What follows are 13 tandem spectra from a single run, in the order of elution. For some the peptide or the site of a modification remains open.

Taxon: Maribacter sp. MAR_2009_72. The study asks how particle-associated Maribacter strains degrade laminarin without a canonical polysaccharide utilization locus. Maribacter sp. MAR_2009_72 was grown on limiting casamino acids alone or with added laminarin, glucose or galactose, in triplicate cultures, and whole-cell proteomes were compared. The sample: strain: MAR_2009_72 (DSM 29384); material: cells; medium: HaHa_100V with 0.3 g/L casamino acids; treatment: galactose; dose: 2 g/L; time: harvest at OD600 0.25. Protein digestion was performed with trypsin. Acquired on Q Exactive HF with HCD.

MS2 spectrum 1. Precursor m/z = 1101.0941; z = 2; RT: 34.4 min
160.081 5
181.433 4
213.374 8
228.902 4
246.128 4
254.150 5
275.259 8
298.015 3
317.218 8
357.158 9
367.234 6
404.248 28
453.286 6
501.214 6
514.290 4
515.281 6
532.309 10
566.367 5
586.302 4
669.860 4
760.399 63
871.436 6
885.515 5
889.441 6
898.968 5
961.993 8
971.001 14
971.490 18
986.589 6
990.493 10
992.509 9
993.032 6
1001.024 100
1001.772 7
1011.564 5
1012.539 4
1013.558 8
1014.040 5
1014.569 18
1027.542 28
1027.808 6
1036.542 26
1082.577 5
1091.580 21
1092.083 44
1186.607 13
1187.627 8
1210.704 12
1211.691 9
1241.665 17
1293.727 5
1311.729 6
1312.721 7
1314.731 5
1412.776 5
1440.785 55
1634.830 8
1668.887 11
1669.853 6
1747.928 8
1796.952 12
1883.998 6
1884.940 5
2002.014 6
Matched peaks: 317.218 = y3; 404.248 = y4; 532.309 = y5; 760.399 = y7; 889.441 = y8; 990.493 = y9; 1186.607 = y11; 1634.830 = y14; 1747.928 = y15; 1001.024 = y18²⁺; 1036.542 = y19²⁺; 453.286 = b5; 566.367 = b6; 885.515 = b8; 1014.569 = b9; 1210.704 = b11; 1311.729 = b12; 1440.785 = b13; 1668.887 = b15; 1796.952 = b16; 898.968 = b16²⁺; 1883.998 = b17; 971.001 = b18²⁺; 1027.542 = b19²⁺; 514.290 = y5-H2O; 515.281 = y5-NH3; 871.436 = y8-H2O; 992.509 = y18-NH3²⁺; 1293.727 = b12-H2O; 961.993 = b18-H2O²⁺; 1091.580 = parent-H2O²⁺; 1092.083 = parent-NH3²⁺; 254.150 = int. PGV; 357.158 = int. PMQ; 367.234 = int. PGVI; 501.214 = int. PMQSG
Best match: KAPGVIYREPVTEPMQSGIK with an M+1 precursor (almost certain, 99%)
Molecular formula: C98H162N26O29S | Share of listed intensity explained: 77% | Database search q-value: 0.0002 | Precursor neutral mass: 2200.174 Da (M+1 peak)

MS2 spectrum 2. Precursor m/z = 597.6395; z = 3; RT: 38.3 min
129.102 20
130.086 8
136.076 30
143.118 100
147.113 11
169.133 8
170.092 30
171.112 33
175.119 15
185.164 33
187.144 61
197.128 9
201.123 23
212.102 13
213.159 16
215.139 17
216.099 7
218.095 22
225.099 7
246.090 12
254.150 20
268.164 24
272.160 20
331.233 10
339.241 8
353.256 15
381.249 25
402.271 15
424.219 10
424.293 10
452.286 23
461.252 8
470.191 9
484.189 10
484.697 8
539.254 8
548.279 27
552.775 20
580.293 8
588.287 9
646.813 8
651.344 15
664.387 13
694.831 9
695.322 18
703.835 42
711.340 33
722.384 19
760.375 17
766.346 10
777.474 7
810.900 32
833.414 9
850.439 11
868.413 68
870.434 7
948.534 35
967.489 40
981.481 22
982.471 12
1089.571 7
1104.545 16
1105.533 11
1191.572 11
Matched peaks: none
Best match: unidentified
Precursor neutral mass: 1789.897 Da

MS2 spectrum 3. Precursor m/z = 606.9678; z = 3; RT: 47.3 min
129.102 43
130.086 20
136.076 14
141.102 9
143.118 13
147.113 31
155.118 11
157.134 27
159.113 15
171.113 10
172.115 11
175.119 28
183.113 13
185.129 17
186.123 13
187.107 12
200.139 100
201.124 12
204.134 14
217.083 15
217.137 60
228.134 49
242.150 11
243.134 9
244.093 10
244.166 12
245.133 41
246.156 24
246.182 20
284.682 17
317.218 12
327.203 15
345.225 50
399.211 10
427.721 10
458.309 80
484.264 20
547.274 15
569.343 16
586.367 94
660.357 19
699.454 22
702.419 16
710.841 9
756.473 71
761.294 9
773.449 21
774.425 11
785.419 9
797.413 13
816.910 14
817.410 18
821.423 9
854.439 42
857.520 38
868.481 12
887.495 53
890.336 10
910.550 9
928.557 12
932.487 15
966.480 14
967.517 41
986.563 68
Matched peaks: 175.119 = y1; 246.156 = y2; 345.225 = y3; 458.309 = y4; 586.367 = y5; 699.454 = y6; 756.473 = y7; 857.520 = y8; 928.557 = y9; 187.107 = b2; 761.294 = b7; 890.336 = b8; 569.343 = y5-NH3; 910.550 = y9-H2O; 159.113 = a2
Best match: VSTDNEDEATGLQIVAR with an M+1 precursor (almost certain, 99%)
Molecular formula: C74H124N22O31 | Share of listed intensity explained: 31% | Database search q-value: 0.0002 | Precursor neutral mass: 1817.882 Da (M+1 peak)

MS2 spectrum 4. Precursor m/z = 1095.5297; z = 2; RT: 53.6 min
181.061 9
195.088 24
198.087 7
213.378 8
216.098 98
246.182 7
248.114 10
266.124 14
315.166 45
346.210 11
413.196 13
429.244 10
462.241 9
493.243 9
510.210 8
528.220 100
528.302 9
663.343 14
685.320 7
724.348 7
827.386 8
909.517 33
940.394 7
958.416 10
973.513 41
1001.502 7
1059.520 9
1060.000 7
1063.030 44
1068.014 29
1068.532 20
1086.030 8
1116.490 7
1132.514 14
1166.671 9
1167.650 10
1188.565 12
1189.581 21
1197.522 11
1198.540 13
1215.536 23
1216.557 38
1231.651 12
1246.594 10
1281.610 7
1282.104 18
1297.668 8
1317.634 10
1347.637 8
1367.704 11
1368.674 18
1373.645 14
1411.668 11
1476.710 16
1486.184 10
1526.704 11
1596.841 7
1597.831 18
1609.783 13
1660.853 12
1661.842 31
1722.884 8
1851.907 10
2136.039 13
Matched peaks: 346.210 = y3; 493.243 = y4; 663.343 = y6; 973.513 = y9; 1660.853 = y16; 195.088 = b2; 266.124 = b3; 413.196 = b4; 528.220 = b5; 958.416 = b9; 1116.490 = b11; 1215.536 = b12; 429.244 = y4-CH4SO; 909.517 = y9-CH4SO; 1596.841 = y16-CH4SO; 248.114 = b3-H2O; 510.210 = b5-H2O; 940.394 = b9-H2O; 1197.522 = b12-H2O; 1086.030 = parent-NH3²⁺; 1597.831 = y16-CH4SO M+1; 1661.842 = y16 M+1
Best match: HGAFDPTTMGTVPNVGLM(+15.99)AQK with an M+2 precursor (highly likely, 95%)
Molecular formula: C94H150N26O30S2 | Share of listed intensity explained: 39% | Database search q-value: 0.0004 | Precursor neutral mass: 2189.045 Da (M+2 peak)

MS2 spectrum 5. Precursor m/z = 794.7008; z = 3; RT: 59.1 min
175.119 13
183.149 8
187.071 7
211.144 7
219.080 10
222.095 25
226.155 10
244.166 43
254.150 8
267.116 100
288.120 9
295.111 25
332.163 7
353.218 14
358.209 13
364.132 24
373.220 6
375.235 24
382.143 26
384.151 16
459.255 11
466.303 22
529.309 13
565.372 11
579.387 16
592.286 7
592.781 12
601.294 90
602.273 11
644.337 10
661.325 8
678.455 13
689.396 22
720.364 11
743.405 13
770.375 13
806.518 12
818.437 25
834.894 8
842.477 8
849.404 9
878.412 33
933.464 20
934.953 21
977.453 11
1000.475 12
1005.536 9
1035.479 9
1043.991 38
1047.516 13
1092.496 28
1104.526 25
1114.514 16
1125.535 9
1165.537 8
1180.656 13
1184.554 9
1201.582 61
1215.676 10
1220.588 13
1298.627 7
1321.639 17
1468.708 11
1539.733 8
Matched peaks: 244.166 = y2; 358.209 = y3; 459.255 = y4; 720.364 = y6; 849.404 = y7; 1092.496 = y9; 1220.588 = y10; 1321.639 = y11; 661.325 = y11²⁺; 1468.708 = y12; 1539.733 = y13; 770.375 = y13²⁺; 834.894 = y14²⁺; 878.412 = y15²⁺; 934.953 = y16²⁺; 1000.475 = y17²⁺; 1043.991 = y18²⁺; 295.111 = b2; 382.143 = b3; 226.155 = y2-H2O; 1035.479 = y18-NH3²⁺; 364.132 = b3-H2O; 267.116 = a2; 219.080 = int. SM; 288.120 = int. SEA; 332.163 = int. SML
Best match: MYSMLSEAFTKDQENFTNPK with an M+1 precursor (almost certain, 99%)
Molecular formula: C104H157N25O35S2 | Share of listed intensity explained: 45% | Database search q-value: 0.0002 | Precursor neutral mass: 2381.081 Da (M+1 peak)

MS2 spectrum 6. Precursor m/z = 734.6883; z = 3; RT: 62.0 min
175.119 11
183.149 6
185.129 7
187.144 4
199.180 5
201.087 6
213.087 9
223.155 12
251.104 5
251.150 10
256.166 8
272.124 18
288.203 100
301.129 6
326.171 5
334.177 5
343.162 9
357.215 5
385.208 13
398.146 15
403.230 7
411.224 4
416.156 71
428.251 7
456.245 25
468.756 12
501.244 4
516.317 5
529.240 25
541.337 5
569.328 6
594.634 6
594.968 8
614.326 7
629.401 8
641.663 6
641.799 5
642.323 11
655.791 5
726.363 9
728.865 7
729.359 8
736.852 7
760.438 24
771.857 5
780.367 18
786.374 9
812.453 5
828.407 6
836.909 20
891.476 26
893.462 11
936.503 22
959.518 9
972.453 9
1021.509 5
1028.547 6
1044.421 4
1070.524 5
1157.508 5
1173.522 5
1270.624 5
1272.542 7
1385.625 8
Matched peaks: 175.119 = y1; 288.203 = y2; 403.230 = y3; 516.317 = y4; 629.401 = y5; 760.438 = y6; 891.476 = y7; 1028.547 = y8; 736.852 = y13²⁺; 780.367 = y14²⁺; 836.909 = y15²⁺; 416.156 = b3; 529.240 = b4; 642.323 = b5; 729.359 = b6; 786.374 = b7; 1173.522 = b11; 655.791 = b12²⁺; 771.857 = y14-NH3²⁺; 398.146 = b3-H2O; 251.104 = a2; 501.244 = a4; 614.326 = a5; 223.155 = int. HI-CO; 251.150 = int. HI; 301.129 = int. YH
Best match: DYHIISGGTDNHMMLIDLR with an M+1 precursor (almost certain, 99%)
Molecular formula: C94H149N27O30S2 | Share of listed intensity explained: 59% | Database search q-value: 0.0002 | Precursor neutral mass: 2201.043 Da (M+1 peak)

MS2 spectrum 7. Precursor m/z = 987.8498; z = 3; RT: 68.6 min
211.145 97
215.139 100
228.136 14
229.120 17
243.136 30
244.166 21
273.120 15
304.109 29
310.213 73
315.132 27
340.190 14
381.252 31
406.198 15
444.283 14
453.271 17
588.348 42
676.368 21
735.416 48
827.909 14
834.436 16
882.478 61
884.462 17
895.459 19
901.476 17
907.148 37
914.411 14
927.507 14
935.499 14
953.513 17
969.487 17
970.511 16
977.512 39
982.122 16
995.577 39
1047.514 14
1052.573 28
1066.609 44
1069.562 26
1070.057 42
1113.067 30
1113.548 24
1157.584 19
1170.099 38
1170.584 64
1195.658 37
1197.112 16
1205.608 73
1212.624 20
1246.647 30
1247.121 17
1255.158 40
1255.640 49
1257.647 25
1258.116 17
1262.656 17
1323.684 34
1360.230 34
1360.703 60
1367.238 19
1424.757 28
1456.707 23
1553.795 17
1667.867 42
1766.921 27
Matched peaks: none
Best match: not identified
Precursor neutral mass: 2960.528 Da

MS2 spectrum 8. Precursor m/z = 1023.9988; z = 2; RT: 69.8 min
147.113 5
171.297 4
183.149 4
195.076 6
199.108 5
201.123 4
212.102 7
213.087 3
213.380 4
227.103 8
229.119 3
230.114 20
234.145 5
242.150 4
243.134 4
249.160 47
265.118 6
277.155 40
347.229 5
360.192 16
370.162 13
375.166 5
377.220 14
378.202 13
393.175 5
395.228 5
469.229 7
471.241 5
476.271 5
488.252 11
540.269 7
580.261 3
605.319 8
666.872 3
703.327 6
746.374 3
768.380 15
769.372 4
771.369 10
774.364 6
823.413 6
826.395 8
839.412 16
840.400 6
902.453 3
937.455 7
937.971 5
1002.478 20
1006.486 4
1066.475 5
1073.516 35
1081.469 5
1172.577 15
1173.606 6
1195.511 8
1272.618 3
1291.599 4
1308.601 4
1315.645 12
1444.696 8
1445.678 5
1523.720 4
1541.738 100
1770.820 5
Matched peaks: 147.113 = y1; 234.145 = y2; 347.229 = y3; 476.271 = y4; 605.319 = y5; 768.380 = y6; 839.412 = y7; 1002.478 = y8; 1073.516 = y9; 1172.577 = y10; 1315.645 = y11; 1444.696 = y12; 1541.738 = y13; 771.369 = y13²⁺; 1770.820 = y15; 277.155 = b2; 378.202 = b3; 1523.720 = y13-H2O; 826.395 = y14-H2O²⁺; 360.192 = b3-H2O; 488.252 = b4-H2O; 249.160 = a2; 199.108 = int. PE-CO; 201.123 = int. LS; 212.102 = int. TQ-H2O; 227.103 = int. PE; 230.114 = int. TQ; 243.134 = int. E(+14.02)V; 265.118 = int. YT; 370.162 = int. PEE(+14.02); 375.166 = int. YTQ-H2O; 393.175 = int. YTQ; 469.229 = int. PEE(+14.02)V; 540.269 = int. PEE(+14.02)VA; 703.327 = int. PEE(+14.02)VAY
Best match: LYTQPEE(+14.02)VAYAYEELSK (more likely than not, 80%); LYTQPE(+14.02)EVAYAYEELSK (less likely, 10%)
Precursor neutral mass: 2045.983 Da

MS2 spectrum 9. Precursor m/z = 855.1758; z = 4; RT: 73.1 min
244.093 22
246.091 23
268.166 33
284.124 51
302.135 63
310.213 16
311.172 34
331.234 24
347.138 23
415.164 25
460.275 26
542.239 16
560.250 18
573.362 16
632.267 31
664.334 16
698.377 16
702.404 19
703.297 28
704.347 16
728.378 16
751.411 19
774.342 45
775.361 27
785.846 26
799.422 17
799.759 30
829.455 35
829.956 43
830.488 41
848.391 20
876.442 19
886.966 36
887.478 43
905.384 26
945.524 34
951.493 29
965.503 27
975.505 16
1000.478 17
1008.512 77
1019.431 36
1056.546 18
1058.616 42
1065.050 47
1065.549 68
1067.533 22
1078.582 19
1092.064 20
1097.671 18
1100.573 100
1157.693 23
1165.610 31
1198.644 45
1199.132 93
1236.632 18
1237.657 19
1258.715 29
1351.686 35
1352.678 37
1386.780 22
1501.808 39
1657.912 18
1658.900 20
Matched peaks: 331.234 = y3; 460.275 = y4; 573.362 = y5; 702.404 = y6; 830.488 = y7; 945.524 = y8; 1058.616 = y9; 1157.693 = y10; 1067.533 = y30³⁺; 1100.573 = y31³⁺; 302.135 = b3; 632.267 = b6; 703.297 = b7; 774.342 = b8; 284.124 = b3-H2O; 415.164 = b4-H2O; 268.166 = int. PVA; 311.172 = int. NPV; 347.138 = int. SMQ
Best match: DVSMQAAAM(+15.99)NPVALNEEGVDQAVIDKEIEIAK with an M+3 precursor (about even, 50%); DVSMQAAAMNP(+15.99)VALNEEGVDQAVIDKEIEIAK with an M+3 precursor (less likely, 20%); DVSMQAAAM(+15.99)N(+0.98)PVALNEEGVDQAVIDKEIEIAK with an M+2 precursor (less likely, 10%); DVSMQAAAM(+15.99)NPVALN(+0.98)EEGVDQAVIDKEIEIAK with an M+2 precursor (less likely, 5%); something else (less likely, 15%)
Precursor neutral mass: 3416.674 Da (M+3 peak)

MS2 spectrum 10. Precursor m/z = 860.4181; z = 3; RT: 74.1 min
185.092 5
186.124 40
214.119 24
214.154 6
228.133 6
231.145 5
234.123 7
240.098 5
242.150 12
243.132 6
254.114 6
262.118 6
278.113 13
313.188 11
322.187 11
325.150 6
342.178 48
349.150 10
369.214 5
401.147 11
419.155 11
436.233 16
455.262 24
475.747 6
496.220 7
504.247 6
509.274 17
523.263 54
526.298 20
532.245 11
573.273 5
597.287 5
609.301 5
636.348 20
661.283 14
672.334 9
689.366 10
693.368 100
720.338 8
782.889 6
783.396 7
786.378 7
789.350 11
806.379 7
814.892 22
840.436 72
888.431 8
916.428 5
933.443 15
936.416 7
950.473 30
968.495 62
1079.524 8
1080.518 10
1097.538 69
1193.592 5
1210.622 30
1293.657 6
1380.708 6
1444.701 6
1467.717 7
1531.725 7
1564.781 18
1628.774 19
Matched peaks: 322.187 = y2; 436.233 = y3; 523.263 = y4; 636.348 = y5; 693.368 = y6; 840.436 = y7; 968.495 = y8; 1097.538 = y9; 1210.622 = y10; 1444.701 = y12; 1531.725 = y13; 1628.774 = y14; 814.892 = y14²⁺; 888.431 = y15²⁺; 214.119 = b2; 342.178 = b3; 455.262 = b4; 526.298 = b5; 689.366 = b6; 950.473 = b8; 475.747 = y8-H2O²⁺; 1079.524 = y9-H2O; 1080.518 = y9-NH3; 1193.592 = y10-NH3; 1293.657 = y11-CH4SO; 1467.717 = y13-CH4SO; 1564.781 = y14-CH4SO; 782.889 = y14-CH4SO²⁺; 806.379 = y14-NH3²⁺; 325.150 = b3-NH3; 509.274 = b5-NH3; 672.334 = b6-NH3; 786.378 = b7-NH3; 933.443 = b8-NH3; 186.124 = a2; 185.092 = int. PS; 214.154 = int. QL-CO; 228.133 = int. VQ; 234.123 = int. NF-CO; 242.150 = int. QL; 243.132 = int. IE; 262.118 = int. NF; 278.113 = int. YN; 313.188 = int. QLA; 349.150 = int. AYN; 496.220 = int. AYNF; 532.245 = int. PSSM(+15.99)I; 661.283 = int. PSSM(+15.99)IE; 783.396 = y14-CH4SO²⁺ M+1
Best match: NVQLAYNFPSSM(+15.99)IEQFGLSNFR with an M+1 precursor (almost certain, 99%)
Molecular formula: C116H172N30O35S | Share of listed intensity explained: 90% | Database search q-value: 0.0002 | Precursor neutral mass: 2578.232 Da (M+1 peak)

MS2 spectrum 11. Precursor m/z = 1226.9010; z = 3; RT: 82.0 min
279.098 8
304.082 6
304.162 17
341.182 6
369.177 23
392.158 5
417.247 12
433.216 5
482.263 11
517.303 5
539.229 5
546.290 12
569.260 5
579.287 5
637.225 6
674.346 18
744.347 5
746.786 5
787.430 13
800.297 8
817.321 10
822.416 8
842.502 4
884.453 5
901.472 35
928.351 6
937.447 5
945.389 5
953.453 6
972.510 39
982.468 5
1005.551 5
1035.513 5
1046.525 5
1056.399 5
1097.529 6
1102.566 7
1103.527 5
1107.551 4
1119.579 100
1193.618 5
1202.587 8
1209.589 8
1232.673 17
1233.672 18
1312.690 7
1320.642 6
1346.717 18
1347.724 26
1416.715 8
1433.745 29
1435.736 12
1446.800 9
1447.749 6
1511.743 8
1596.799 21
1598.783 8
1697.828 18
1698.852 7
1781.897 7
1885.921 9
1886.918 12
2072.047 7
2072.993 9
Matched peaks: 304.162 = y2; 417.247 = y3; 546.290 = y4; 674.346 = y5; 787.430 = y6; 901.472 = y7; 972.510 = y8; 1119.579 = y9; 1232.673 = y10; 1346.717 = y11; 1433.745 = y12; 1596.799 = y13; 1697.828 = y14; 1885.921 = y16; 2072.047 = y17; 279.098 = b2; 817.321 = b6; 945.389 = b7; 884.453 = y7-NH3; 1102.566 = y9-NH3; 1416.715 = y12-NH3; 1781.897 = y15-NH3; 637.225 = b5-NH3; 800.297 = b6-NH3; 928.351 = b7-NH3; 1056.399 = b9-NH3; 392.158 = int. NNY; 539.229 = int. YFNN; 1233.672 = y10 M+1; 1347.724 = y11 M+1; 1886.918 = y16 M+1
Best match: DYFNNYQGATM(+15.99)NGIWSTTYSNIFANLQEIER with an M+2 precursor (highly likely, 85%); DYFNNYQGATM(+15.99)N(+0.98)GIWSTTYSNIFANLQEIER with an M+1 precursor (less likely, 15%)
Molecular formula: C163H234N42O54S | Share of listed intensity explained: 69% | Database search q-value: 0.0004 | Precursor neutral mass: 3677.681 Da (M+2 peak)

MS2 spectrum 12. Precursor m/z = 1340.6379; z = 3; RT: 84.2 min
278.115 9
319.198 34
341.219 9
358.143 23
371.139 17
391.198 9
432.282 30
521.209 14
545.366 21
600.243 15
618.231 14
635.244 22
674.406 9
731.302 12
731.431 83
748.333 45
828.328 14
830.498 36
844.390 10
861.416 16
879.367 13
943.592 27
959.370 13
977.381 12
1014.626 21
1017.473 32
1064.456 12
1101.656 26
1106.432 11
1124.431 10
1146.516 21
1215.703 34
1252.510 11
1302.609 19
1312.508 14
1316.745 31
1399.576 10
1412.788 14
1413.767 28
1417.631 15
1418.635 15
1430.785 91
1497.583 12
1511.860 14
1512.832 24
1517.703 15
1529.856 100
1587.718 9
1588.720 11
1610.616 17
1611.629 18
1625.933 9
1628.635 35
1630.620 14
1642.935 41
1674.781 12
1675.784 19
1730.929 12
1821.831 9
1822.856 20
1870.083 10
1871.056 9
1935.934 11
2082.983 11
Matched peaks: 319.198 = y3; 432.282 = y4; 545.366 = y5; 674.406 = y6; 731.431 = y7; 830.498 = y8; 943.592 = y9; 1014.626 = y10; 1101.656 = y11; 1215.703 = y12; 1316.745 = y13; 1430.785 = y14; 1529.856 = y15; 1642.935 = y16; 1870.083 = y18; 977.381 = b10; 1312.508 = b13; 1497.583 = b15; 1628.635 = b16; 1412.788 = y14-H2O; 1413.767 = y14-NH3; 1511.860 = y15-H2O; 1512.832 = y15-NH3; 1935.934 = y37-H2O²⁺; 371.139 = b3-H2O; 600.243 = b5-H2O; 828.328 = b9-H2O; 959.370 = b10-H2O; 1106.432 = b11-H2O; 1610.616 = b16-H2O; 278.115 = int. YN; 341.219 = int. NLI; 358.143 = int. MPE; 391.198 = int. YNL; 521.209 = int. PEMY; 748.333 = int. PEMYNL; 1611.629 = b16-H2O M+1
Best match: EMQQTGGGGMFGMGQMPEMYNLIVNTNSALVGEILATK with an M+2 precursor (highly likely, 95%); EMQQTGGGGMFGMGQMPEMYN(+0.98)LIVNTNSALVGEILATK with an M+1 precursor (less likely, 5%)
Molecular formula: C171H277N45O56S5 | Share of listed intensity explained: 72% | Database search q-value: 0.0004 | Precursor neutral mass: 4018.892 Da (M+2 peak)

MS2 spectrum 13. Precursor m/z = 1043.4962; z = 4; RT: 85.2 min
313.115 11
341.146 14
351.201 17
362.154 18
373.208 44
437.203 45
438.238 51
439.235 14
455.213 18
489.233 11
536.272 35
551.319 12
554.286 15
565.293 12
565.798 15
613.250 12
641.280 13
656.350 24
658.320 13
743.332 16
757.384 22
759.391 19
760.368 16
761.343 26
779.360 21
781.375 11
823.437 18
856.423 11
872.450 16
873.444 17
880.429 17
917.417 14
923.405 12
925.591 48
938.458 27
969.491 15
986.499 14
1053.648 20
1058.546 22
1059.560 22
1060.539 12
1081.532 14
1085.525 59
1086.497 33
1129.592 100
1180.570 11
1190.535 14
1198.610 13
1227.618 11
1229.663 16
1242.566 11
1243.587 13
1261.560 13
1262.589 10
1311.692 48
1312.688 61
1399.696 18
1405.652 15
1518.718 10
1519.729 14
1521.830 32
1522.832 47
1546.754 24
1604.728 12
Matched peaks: 351.201 = y3; 438.238 = y4; 551.319 = y5; 823.437 = y8; 938.458 = y9; 1085.525 = y10; 1198.610 = y11; 1399.696 = y13; 1546.754 = y14; 779.360 = b7; 1190.535 = b11; 313.115 = b3-H2O; 761.343 = b7-H2O; 437.203 = int. TFST
Best match: NDTFSTLPEGQNSFYYPAVSASFVFSNLFDSNAISFGK with an M+2 precursor (highly likely, 85%); something else (less likely, 15%)
Molecular formula: C192H270N44O61 | Share of listed intensity explained: 25% | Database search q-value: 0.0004 | Precursor neutral mass: 4169.956 Da (M+2 peak)